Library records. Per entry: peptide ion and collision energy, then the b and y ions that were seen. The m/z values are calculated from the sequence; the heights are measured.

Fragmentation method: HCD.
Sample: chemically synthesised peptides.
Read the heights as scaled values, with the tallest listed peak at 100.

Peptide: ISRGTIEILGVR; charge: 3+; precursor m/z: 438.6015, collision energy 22
```text
'175.1190': 5 <y1>
'201.1234': 1 <b2>
'222.6501': 13 <y4(2+)>
'258.1505': 1 <b5(2+)>
'274.1874': 6 <y2>
'279.1921': 11 <y5(2+)>
'314.6925': 3 <b6(2+)>
'331.2088': 100 <y3>
'343.7134': 1 <y6(2+)>
'379.2138': 26 <b7(2+)>
'435.7558': 19 <b8(2+)>
'444.2929': 82 <y4>
'492.2979': 4 <b9(2+)>
'515.2936': 15 <b5>
'557.3770': 40 <y5>
'600.8566': 13 <y11(2+)>
'628.3777': 20 <b6>
'686.4196': 18 <y6>
'757.4203': 80 <b7>
'870.5043': 44 <b8>
```

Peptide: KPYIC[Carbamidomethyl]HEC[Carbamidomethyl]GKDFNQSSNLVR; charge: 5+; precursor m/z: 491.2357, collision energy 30
```text
'175.1190': 42 <y1>
'194.1394': 5 <y3(2+)>
'226.1550': 12 <b2>
'274.1874': 100 <y2>
'387.2714': 56 <y3>
'389.2183': 8 <b3>
'400.1996': 5 <b6(2+)>
'455.5688': 9 <y12(3+)>
'464.7209': 14 <b7(2+)>
'501.3144': 68 <y4>
'512.5638': 15 <b12(3+)>
'550.5781': 17 <b13(3+)>
'573.2469': 19 <b9(2+)>
'588.3464': 41 <y5>
'590.2913': 10 <y10(2+)>
'593.2643': 7 <b14(3+)>
'675.3784': 13 <y6>
'694.8079': 5 <b11(2+)>
'768.3421': 7 <b12(2+)>
'825.3636': 7 <b13(2+)>
```

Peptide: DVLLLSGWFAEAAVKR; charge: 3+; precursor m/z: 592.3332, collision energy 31
```text
'175.1190': 15 <y1>
'215.1026': 91 <b2>
'303.2139': 9 <y2>
'328.1867': 74 <b3>
'372.7218': 3 <y7(2+)>
'402.2823': 8 <y3>
'441.2708': 19 <b4>
'446.2560': 14 <y8(2+)>
'473.3195': 14 <y4>
'539.2957': 17 <y9(2+)>
'544.3566': 30 <y5>
'554.3548': 2 <b5>
'567.8063': 33 <y10(2+)>
'611.3224': 91 <y11(2+)>
'667.8644': 100 <y12(2+)>
'673.3992': 37 <y6>
'724.4064': 43 <y13(2+)>
'744.4363': 73 <y7>
'780.9485': 32 <y14(2+)>
'891.5047': 88 <y8>
'1077.5840': 14 <y9>
'1134.6055': 24 <y10>
'1221.6375': 38 <y11>
'1334.7216': 7 <y12>
```

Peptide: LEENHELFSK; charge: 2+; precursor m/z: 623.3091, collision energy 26
```text
'147.1128': 30 <y1>
'234.1448': 58 <y2>
'243.1339': 63 <b2>
'372.1765': 12 <b3>
'380.7030': 3 <y6(2+)>
'381.2133': 37 <y3>
'437.7245': 14 <y7(2+)>
'486.2195': 3 <b4>
'494.2973': 19 <y4>
'502.2458': 70 <y8(2+)>
'566.7671': 81 <y9(2+)>
'752.3210': 35 <b6>
'760.3988': 31 <y6>
'865.4050': 39 <b7>
'874.4418': 52 <y7>
'1003.4843': 100 <y8>
'1012.4734': 47 <b8>
'1099.5055': 19 <b9>
'1132.5270': 19 <y9>
```

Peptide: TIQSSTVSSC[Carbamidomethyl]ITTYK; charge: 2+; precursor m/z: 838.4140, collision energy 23
```text
'215.1390': 22 <b2>
'310.1761': 5 <y2>
'343.1976': 35 <b3>
'411.2238': 13 <y3>
'430.2296': 16 <b4>
'512.2715': 16 <y4>
'517.2617': 5 <b5>
'731.3481': 100 <y13(2+)>
'785.3862': 12 <y6>
'872.4182': 23 <y7>
'959.4503': 90 <y8>
'1058.5187': 42 <y9>
'1159.5664': 43 <y10>
'1246.5984': 27 <y11>
'1333.6304': 62 <y12>
'1461.6890': 20 <y13>
```

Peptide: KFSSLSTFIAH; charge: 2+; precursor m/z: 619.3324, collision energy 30
```text
'156.0768': 100 <y1>
'227.1139': 16 <y2>
'276.1707': 6 <b2>
'340.1979': 3 <y3>
'363.2027': 1 <b3>
'487.2664': 2 <y4>
'588.3140': 2 <y5>
'675.3461': 5 <y6>
'751.3985': 3 <b7>
'875.4622': 2 <y8>
'898.4669': 5 <b8>
'962.4942': 11 <y9>
'1011.5510': 5 <b9>
'1082.5880': 8 <b10>
'1109.5626': 9 <y10>
```

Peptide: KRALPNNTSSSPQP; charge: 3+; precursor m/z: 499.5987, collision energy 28
```text
'116.0706': 100 <y1>
'244.1292': 1 <y2>
'285.2033': 1 <b2>
'341.1819': 3 <y3>
'397.7352': 2 <b7(2+)>
'448.2591': 5 <b8(2+)>
'469.3245': 5 <b4>
'491.7751': 7 <b9(2+)>
'535.2911': 7 <b10(2+)>
'578.8071': 91 <b11(2+)>
'627.3335': 12 <b12(2+)>
'691.3628': 59 <b13(2+)>
'794.4631': 2 <b7>
'895.5108': 2 <b8>
'982.5428': 2 <b9>
'1069.5748': 2 <b10>
'1156.6069': 5 <b11>
```